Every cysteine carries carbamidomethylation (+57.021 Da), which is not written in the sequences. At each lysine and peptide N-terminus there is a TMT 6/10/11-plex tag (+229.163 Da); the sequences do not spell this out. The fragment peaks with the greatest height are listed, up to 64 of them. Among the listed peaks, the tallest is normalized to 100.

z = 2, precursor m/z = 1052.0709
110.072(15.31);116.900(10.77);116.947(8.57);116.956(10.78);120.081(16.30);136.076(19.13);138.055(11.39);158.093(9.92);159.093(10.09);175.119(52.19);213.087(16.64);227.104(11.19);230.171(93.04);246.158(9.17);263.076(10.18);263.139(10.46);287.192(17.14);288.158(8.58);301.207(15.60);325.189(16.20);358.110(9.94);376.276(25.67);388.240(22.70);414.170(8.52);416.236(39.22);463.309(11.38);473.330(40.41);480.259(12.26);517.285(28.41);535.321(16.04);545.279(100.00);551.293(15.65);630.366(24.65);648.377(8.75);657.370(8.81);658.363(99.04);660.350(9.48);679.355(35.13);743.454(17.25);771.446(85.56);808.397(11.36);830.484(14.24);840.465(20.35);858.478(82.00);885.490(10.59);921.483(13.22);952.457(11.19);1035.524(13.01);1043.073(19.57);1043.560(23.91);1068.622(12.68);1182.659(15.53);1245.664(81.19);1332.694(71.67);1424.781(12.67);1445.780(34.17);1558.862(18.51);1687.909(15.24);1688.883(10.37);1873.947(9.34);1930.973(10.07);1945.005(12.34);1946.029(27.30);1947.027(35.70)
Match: GEELLSPLNLEQAAYAR
Match confidence: very high, 99%
Also possible: -
Molecular formula: C90[13C]4H152N23[15N]O30
Mass error: +2.9 ppm
Share of listed intensity explained: 73%
Backbone bonds with an ion: 14 of 16
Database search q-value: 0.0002
From protein: Unconventional myosin-Ic (MYO1C, O00159)
Position in protein: 362-378
Taxon: Homo sapiens
What each peak is: {"imm Y": 136.08, "y1-NH3": 158.09, "y1": 175.12, "tag ion": 230.17, "y2": 246.16, "b1": 287.19, "internal-PLN": 325.19, "a2": 388.24, "b2": 416.24, "y4": 480.26, "a3": 517.29, "b3": 545.28, "y5": 551.29, "a4": 630.37, "b4": 658.36, "y6": 679.36, "a5": 743.45, "b5": 771.45, "y7": 808.40, "a6": 830.48, "b6-H2O": 840.47, "b6": 858.48, "y8": 921.48, "y9": 1035.52, "p-H2O^2": 1043.07, "p-NH3^2": 1043.56, "b8": 1068.62, "b9": 1182.66, "y11": 1245.66, "y12": 1332.69, "b11": 1424.78, "y13": 1445.78, "y14": 1558.86, "y15": 1687.91}

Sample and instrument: This sample is of Homo sapiens origin. Synovial tissue lysed in SDT buffer (SDS, Tris, DTT), trypsin digestion, TMT labelling, high pH reversed-phase fractionation into fractions, LC-MS/MS on Q Exactive. Recorded for this sample: run type: fraction series; material: synovial tissue; mixed groups: rheumatoid arthritis pools and osteoarthritis pools; extract: high pH reversed-phase peptide fraction. The protease used was trypsin. Acquisition details: instrument Q Exactive, fragmentation HCD.